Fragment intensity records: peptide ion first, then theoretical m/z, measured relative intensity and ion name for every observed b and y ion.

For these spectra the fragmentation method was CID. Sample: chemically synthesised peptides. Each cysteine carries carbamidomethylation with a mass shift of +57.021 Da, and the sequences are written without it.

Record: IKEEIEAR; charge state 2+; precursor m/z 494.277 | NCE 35
874.463=20 (y7); 813.435=20 (b7);
746.368=999 (y6); 742.398=100 (b6);
617.325=190 (y5); 613.356=30 (b5);
500.271=10 (b4); 488.283=80 (y4);
437.735=450 (y7++); 375.199=60 (y3);
371.229=80 (b3); 246.156=170 (y2);
242.186=140 (b2); 175.119=20 (y1)

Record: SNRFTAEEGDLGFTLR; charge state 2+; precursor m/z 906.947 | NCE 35
1638.776=69 (b15); 1525.692=34 (b14);
1455.711=92 (y13); 1424.644=46 (b13);
1308.643=80 (y12); 1277.576=46 (b12);
1220.554=46 (b11); 1207.595=57 (y11);
1136.558=69 (y10); 1107.470=896 (b10);
1007.516=161 (y9); 992.443=34 (b9);
935.422=149 (b8); 878.473=655 (y8);
863.431=149 (y15++); 821.452=46 (y7);
819.892=80 (b15++); 806.379=184 (b7);
763.350=34 (b14++); 728.359=11 (y13++);
712.826=11 (b13++); 706.425=999 (y6);
677.337=34 (b6); 654.825=34 (y12++);
610.781=23 (b11++); 606.299=23 (b5);
593.341=34 (y5); 568.783=11 (y10++);
536.319=34 (y4); 504.261=23 (y9++);
358.183=34 (b3); 288.203=23 (y2)

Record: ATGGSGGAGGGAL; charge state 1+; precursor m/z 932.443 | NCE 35
861.406=50 (y12); 801.349=949 (b12);
760.358=999 (y11); 730.311=225 (b11);
703.337=275 (y10); 673.290=125 (b10);
646.315=150 (y9); 616.269=75 (b9);
559.247=450 (b8); 502.262=125 (y7);
445.241=100 (y6)

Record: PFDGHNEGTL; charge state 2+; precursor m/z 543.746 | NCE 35
989.432=120 (y9); 955.390=150 (b9);
854.343=150 (b8); 842.364=410 (y8);
797.321=230 (b7); 727.337=120 (y7);
670.315=70 (y6); 668.279=240 (b6);
554.236=190 (b5); 533.257=180 (y5);
495.220=160 (y9++); 478.199=999 (b9++);
427.675=130 (b8++); 421.686=20 (y8++);
419.214=80 (y4); 417.177=30 (b4);
399.164=220 (b7++); 364.172=20 (y7++);
360.155=130 (b3); 335.661=50 (y6++);
334.643=30 (b6++); 290.171=40 (y3);
277.622=10 (b5++); 245.128=120 (b2);
233.150=80 (y2)